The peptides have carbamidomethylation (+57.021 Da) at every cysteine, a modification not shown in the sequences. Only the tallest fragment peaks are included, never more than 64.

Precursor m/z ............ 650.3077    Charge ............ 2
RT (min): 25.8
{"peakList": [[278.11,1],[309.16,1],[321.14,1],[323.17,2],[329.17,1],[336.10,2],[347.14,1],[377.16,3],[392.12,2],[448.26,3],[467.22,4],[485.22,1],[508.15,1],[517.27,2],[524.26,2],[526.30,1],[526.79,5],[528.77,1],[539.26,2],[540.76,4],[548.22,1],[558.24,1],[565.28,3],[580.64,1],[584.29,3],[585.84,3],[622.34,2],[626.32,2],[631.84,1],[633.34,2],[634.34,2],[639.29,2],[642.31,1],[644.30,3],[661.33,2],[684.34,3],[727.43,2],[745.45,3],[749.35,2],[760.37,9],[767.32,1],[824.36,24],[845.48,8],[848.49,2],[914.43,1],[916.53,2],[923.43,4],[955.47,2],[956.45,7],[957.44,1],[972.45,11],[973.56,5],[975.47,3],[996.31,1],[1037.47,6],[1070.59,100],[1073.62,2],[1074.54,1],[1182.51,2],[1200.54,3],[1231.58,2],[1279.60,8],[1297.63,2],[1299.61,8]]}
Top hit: VYNVGQDM(+15.99)MVK 55% or VYNVGQDMM(+15.99)VK 45%
The peaks do not settle the modification site.
Neutral mass: 1298.601 Da
Ions assigned for the leading candidate: 524.26 (y4), 639.29 (y5), 824.36 (y7), 923.43 (y8), 1037.47 (y9), 1200.54 (y10), 661.33 (b6), 760.37 (y7-64), 644.30 (b6-17), 1299.61 (precursor)

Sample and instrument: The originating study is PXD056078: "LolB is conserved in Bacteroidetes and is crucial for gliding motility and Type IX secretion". The sample comes from Flavobacterium johnsoniae. Enzymatic digestion was performed using trypsin. Analysis was carried out on timsTOF Pro.